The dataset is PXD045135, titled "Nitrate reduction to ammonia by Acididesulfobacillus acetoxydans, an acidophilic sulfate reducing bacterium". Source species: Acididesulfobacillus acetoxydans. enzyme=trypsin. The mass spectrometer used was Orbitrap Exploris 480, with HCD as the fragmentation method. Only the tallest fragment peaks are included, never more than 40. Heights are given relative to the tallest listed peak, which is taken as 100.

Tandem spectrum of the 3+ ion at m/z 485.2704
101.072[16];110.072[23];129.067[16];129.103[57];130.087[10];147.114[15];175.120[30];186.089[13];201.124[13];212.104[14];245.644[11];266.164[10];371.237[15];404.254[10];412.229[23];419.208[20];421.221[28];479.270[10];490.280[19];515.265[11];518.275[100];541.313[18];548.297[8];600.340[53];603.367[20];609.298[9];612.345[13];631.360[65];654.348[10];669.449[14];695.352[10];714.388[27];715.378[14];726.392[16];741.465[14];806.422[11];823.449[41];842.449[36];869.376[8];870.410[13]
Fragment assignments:
- y1, 147.114
- y3, 404.254
- y4, 541.313
- y5, 612.345
- y6, 726.392
- y7, 823.449
- y7(2+), 412.229
- b3, 419.208
- b4, 518.275
- b5, 631.360
- b7, 842.449
- b11(2+), 654.348
- y1-H2O, 129.103
- y1-NH3, 130.087
- y7-NH3, 806.422
- a4, 490.280
- a5, 603.367
- p-H2O(3+), 479.270
- internal NA, 186.089
- internal PN, 212.104
- internal HK, 266.164
- internal PNAHK, 548.297
- imm(H), 110.072
Candidates:
1. DRFVIPNAHKEK [near certain, 99%]
Modifications: none; Calculated mass: 1452.7837 Da; Precursor mass error: +3.9 ppm; Bond coverage: 8 of 11; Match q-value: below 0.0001; Protein: Nitrate reductase (DEACI_1356, A0A8S0VWC2); Residues: 454-465; Organism: Acididesulfobacillus acetoxydans; Neutral mass: 1452.789 Da